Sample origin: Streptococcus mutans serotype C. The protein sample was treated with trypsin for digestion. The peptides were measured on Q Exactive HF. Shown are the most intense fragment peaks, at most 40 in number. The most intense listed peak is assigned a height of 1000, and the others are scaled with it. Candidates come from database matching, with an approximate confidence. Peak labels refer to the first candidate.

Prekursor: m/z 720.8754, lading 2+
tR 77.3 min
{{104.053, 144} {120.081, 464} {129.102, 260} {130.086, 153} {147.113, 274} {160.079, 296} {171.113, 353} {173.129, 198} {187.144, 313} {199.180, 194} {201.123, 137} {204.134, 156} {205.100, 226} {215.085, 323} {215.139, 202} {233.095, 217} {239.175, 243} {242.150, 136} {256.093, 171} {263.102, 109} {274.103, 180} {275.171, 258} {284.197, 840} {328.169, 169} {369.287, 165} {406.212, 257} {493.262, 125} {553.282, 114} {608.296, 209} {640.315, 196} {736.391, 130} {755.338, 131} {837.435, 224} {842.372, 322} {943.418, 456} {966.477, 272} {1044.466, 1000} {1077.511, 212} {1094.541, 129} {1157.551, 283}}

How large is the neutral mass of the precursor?
With 1.00728 as the proton mass, (m/z − 1.00728) × 2 = 1439.736 Da.

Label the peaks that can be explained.
104.05  imm(M)
120.08  imm(F)
129.10  y1-18
130.09  y1-17
147.11  y1
171.11  b2
187.14  int IT-28
204.13  y2
215.14  int IT
275.17  y3
284.20  b3
406.21  y4
553.28  y5
640.32  y6
755.34  y7
842.37  y8
943.42  y9
1044.47  y10
1157.55  y11

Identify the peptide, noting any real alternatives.
IGLITTSDSFMAGK
Probability correct: 0.99
Other contenders: none close

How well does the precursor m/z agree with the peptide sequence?
The error is +2.2 ppm, given a calculated m/z of 720.8738.